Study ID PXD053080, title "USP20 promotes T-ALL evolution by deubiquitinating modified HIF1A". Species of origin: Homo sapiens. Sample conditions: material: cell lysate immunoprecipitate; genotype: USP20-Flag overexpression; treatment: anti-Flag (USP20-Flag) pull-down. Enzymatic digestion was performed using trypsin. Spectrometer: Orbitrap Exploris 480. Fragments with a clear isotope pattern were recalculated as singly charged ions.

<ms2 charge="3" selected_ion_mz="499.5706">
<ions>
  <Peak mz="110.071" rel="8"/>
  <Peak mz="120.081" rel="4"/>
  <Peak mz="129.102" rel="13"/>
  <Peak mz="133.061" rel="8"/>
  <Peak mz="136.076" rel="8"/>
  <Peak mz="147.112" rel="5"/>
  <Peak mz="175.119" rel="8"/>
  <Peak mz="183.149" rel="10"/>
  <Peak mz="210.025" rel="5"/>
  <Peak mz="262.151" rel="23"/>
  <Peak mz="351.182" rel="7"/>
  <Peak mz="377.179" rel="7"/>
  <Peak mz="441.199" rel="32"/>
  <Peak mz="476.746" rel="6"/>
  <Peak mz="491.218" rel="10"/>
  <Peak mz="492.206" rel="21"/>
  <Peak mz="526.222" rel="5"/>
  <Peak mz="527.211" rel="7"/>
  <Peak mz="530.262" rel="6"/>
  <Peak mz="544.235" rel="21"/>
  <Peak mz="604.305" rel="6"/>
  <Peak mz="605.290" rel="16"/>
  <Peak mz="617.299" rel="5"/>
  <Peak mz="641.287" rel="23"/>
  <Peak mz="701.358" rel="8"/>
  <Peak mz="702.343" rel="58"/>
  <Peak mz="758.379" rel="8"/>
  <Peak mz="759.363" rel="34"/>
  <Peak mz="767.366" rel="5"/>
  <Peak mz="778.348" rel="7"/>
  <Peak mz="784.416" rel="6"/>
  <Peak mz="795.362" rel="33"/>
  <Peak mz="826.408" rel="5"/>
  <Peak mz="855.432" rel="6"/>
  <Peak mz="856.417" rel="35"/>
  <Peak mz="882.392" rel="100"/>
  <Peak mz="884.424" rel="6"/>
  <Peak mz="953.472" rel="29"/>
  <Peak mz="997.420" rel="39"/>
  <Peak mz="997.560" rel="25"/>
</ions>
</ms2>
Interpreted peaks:
175.119: y1
262.151: y2
377.179: y3
492.206: y4
605.290: y5
702.343: y6
759.363: y7
856.417: y8
953.472: y9
544.235: b5
641.287: b6
795.362: b8
526.222: b5-H2O
527.211: b5-NH3
767.366: a8
441.199: int PIDN(+0.98)
Proposed peptide: GKDNEPPGPIDN(+0.98)SR (0.98)
Chemical formula: C61H97N19O25